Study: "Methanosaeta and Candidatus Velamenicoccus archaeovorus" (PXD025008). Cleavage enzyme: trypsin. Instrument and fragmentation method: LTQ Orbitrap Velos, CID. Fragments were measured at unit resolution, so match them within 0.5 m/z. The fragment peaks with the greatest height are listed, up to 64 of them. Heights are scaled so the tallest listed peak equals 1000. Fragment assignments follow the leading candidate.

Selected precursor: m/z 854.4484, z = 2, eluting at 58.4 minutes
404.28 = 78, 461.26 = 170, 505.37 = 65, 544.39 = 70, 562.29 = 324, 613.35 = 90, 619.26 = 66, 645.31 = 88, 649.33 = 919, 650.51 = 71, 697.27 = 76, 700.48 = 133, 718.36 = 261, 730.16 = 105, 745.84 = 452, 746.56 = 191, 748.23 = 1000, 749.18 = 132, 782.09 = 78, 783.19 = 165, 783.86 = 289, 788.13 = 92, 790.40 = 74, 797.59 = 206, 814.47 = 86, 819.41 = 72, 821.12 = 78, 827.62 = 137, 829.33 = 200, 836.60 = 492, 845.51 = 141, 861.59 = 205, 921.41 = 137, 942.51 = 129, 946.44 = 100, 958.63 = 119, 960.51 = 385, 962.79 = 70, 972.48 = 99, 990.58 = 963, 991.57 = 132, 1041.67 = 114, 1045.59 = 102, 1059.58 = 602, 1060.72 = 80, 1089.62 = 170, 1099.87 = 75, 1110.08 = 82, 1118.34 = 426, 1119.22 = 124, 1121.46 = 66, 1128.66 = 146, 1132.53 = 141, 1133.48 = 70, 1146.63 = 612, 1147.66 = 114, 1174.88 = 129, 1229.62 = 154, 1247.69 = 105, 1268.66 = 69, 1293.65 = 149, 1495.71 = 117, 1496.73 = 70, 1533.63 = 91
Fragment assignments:
y(4)	404.28
y(5)	461.26
y(7)	649.33
y(9)	861.59
y(10)	990.58
y(11)	1089.62
y(12)	1146.63
y(13)	1293.65
y(15)	1495.71
b(6)	619.26
b(7)	718.36
b(9)	960.51
b(10)	1059.58
b(12)	1247.69
y(10)-H2O	972.48
b(7)-H2O	700.48
b(8)-H2O	829.33
b(9)-H2O	942.51
b(10)-H2O	1041.67
b(12)-H2O	1229.62
a(8)	819.41
y(6) or b(5)	562.29
y(8) or y(15)++	748.23
y(12)-H2O or b(11)-H2O	1128.66
parent-H2O++	845.51
y(7) isotope	650.51
y(10) isotope	991.57
b(10) isotope	1060.72
y(12) isotope	1147.66
y(15) isotope	1496.73
Candidate: VLSDFGVEIVSTGGTAR
Assignment confidence: 99%
Mods: none
Chemical formula: C74H122N20O26
Mass error: -1.0 ppm
Share of listed intensity explained: 62%
Bonds covered: 10 of 16